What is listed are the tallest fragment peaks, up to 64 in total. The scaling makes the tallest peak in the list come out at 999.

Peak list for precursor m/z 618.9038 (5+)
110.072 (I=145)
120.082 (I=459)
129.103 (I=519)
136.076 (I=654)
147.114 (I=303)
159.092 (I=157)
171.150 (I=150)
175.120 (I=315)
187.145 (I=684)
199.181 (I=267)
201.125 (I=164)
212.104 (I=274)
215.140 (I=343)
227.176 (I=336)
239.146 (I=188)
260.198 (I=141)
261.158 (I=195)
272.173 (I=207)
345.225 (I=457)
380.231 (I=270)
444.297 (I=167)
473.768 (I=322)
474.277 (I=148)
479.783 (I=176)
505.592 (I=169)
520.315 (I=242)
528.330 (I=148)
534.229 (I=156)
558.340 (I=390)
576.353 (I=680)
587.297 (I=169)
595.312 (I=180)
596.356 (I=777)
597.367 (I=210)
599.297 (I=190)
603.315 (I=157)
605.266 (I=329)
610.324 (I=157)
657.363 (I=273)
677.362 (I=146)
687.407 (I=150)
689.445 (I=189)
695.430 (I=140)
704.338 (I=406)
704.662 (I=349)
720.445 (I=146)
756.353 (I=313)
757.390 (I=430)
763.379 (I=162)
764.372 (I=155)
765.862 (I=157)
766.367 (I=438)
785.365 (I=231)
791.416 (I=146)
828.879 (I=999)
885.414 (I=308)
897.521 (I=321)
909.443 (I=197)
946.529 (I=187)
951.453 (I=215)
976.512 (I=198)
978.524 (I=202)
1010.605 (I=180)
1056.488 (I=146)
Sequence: KPGPPVLSSDPNMLSNEEAGHHFEQMLK via the M+1 peak - high, 90%
Mods: none
Formula: C134H209N37O43S2
Explained intensity: 36%
Bonds covered: 12 of 27
Annotated peaks:
  828.879 y14(2+)
  576.353 b6
  129.103 y1-H2O
  120.082 immonium F
  345.225 b7(2+)
  558.340 b6-H2O
  704.662 y18(3+)
  885.414 y15(2+)
  147.114 y1
  380.231 b4
  785.365 y13(2+)
  978.524 b10
  599.297 y10(2+)
  689.445 b7
  239.146 b5(2+)
  595.312 b12(2+)
  1056.488 y18(2+)
  110.072 immonium H
  260.198 y2

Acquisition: organism=Homo sapiens. Digestion of the proteins employed trypsin. Ions fragmented via HCD.